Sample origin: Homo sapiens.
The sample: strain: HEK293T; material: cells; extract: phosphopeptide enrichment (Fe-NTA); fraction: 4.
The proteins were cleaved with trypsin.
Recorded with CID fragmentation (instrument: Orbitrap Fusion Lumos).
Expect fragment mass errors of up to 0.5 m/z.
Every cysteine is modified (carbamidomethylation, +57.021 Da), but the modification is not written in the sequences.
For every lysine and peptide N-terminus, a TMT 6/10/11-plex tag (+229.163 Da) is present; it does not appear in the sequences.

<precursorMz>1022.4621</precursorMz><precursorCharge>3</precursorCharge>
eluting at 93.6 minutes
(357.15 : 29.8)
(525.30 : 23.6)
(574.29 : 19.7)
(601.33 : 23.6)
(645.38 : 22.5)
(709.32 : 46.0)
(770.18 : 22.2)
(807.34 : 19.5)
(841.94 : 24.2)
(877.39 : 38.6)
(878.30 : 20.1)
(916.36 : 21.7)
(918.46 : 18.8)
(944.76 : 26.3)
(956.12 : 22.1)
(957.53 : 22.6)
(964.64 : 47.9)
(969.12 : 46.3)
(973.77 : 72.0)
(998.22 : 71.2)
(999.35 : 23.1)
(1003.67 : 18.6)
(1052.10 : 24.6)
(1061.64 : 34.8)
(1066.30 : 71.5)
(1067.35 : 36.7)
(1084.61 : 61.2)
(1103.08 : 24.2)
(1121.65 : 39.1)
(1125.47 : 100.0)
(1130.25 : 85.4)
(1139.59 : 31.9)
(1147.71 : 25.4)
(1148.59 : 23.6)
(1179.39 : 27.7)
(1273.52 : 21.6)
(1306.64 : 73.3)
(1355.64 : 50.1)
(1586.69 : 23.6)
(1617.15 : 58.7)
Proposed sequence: STS[+79.9663]PSDSLPCSLAGS[+79.9663]PAPSPAPSPAPAGL, probability 35%; STSPS[+79.9663]DSLPCSLAGS[+79.9663]PAPSPAPSPAPAGL, probability 10%; STS[+79.9663]PSDSLPCSLAGSPAPS[+79.9663]PAPSPAPAGL, probability 5%; STSPSDS[+79.9663]LPCSLAGS[+79.9663]PAPSPAPSPAPAGL, probability 5%; something unlisted, probability 45%
Too few site-determining ions to place the modification firmly.
Ion assignments for the leading candidate: y4 at 357.15, y6 at 525.30, y8 at 709.32, y10 at 877.39, y10 M+1 at 878.30, b16-H3PO4(2+) at 918.46, y11 at 964.64, y12 at 1061.64, b8 at 1084.61, b21-H3PO4(2+) at 1130.25, b21(2+) at 1179.39